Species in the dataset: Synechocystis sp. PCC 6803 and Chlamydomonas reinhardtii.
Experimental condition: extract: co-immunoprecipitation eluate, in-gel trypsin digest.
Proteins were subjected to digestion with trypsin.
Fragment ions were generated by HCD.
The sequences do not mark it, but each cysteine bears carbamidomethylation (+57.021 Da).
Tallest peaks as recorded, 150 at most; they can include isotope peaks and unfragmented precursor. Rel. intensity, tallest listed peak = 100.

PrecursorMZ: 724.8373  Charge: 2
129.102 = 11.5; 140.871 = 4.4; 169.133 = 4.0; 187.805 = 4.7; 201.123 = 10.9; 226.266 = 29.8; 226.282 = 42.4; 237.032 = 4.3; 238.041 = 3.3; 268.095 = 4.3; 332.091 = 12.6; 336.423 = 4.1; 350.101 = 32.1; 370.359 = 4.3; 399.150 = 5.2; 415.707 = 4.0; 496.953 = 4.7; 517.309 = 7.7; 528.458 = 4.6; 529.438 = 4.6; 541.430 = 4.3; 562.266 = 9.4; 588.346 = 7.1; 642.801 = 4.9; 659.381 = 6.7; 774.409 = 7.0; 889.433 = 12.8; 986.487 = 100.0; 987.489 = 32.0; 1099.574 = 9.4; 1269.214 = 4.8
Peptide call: DSM[Oxidation]LPDDAAATLGR, high, 99%
PTMs: oxidation on M3
Formula: C58H97N17O24S
Theoretical neutral mass: 1447.6613 Da
Explained intensity: 58%
Bonds covered: 7 of 13
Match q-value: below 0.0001
From protein: 3-hydroxybutyryl-CoA dehydrogenase (CHLRE_12g534350v5, A0A2K3D509)
Position in protein: 57-70
Observed mass: 1447.660 Da
Order not fixed by the main ion series: D1-M3, A10-R14
Fragment annotation:
ion	m/z
y5	517.31
y6	588.35
y7	659.38
y8	774.41
y9	889.43
y10	986.49
y11	1099.57
b3	350.10
b3-H2O	332.09
PDDA internal	399.15
y10 iso1	987.49